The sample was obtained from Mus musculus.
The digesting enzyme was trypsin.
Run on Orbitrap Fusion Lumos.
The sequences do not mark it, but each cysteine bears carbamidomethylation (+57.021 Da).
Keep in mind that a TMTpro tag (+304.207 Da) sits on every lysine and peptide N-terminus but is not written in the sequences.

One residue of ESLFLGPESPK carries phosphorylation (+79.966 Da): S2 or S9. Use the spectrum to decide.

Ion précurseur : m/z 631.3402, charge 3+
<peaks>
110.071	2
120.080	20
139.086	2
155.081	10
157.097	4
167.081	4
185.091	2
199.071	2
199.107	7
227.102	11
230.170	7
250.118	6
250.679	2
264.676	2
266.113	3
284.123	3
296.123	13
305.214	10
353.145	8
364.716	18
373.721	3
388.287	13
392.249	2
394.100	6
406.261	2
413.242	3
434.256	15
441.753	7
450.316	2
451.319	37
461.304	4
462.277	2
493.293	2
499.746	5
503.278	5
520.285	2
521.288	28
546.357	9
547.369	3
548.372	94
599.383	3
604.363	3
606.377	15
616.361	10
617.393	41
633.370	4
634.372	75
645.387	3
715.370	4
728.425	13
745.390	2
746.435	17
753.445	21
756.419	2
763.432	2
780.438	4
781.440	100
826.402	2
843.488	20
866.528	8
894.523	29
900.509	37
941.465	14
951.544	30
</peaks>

Site = S9; peptide = ESLFLGPES(ph)PK. The ions b3 at 634.372, b4 at 781.440 and b6 at 951.544 fit S9 and not S2.

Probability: 99%
Annotated peaks: b4 (781.440), y2 (548.372), b3 (634.372), y3-98 (617.393), y1 (451.319), y6-98 (900.509), b6 (951.544), b5 (894.523), b2 (521.288), a4 (753.445), imm. F (120.080), y5-98 (843.488), y4-98 (746.435), b1 (434.256), a3 (606.377), y5 (941.465), int(PE) (227.102), cleaved tag (305.214), int(GP) (155.081), b3-18 (616.361), a5 (866.528), int(PE-28) (199.107), int(PES(ph)) (394.100), y6(2+) (499.746), b2-18 (503.278), y3 (715.370), int(GPE) (284.123), y4-98(2+) (373.721), int(GPE-18) (266.113), y4-18 (826.402), a2 (493.293), a1 (406.261), b4-18 (763.432)